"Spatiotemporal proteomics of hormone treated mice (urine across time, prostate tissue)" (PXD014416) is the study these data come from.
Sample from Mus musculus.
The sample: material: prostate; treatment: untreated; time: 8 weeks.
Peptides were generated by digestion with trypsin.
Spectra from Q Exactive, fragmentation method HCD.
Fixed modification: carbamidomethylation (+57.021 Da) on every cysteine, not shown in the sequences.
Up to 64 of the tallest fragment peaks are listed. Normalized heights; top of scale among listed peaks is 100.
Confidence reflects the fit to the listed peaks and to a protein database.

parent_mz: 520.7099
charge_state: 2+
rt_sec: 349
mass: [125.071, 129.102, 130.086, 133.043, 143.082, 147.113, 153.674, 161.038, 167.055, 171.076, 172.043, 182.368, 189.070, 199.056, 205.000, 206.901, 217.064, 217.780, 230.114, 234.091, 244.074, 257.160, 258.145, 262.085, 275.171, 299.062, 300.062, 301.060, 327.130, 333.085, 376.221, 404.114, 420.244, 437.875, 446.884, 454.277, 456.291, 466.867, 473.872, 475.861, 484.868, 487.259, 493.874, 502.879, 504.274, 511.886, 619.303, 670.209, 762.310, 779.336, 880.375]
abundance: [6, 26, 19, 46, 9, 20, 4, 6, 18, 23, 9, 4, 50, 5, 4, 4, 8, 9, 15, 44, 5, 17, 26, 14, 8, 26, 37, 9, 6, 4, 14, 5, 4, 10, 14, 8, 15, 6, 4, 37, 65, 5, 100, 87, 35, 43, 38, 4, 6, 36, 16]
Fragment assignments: [(147.113, "y1"), (275.171, "y2"), (376.221, "y3"), (504.274, "y5"), (619.303, "y6"), (779.336, "y7"), (880.375, "y8"), (262.085, "b2"), (129.102, "y1-H2O"), (130.086, "y1-NH3"), (257.160, "y2-H2O"), (258.145, "y2-NH3"), (762.310, "y7-NH3"), (244.074, "b2-H2O"), (133.043, "a1"), (234.091, "a2"), (230.114, "int GAT"), (333.085, "int CDG")]
Candidate: CTCDGATQK (confidence 0.99)
Molecular formula: C38H65N13O17S2
Intensity explained: 38%
Bonds covered: 7 of 8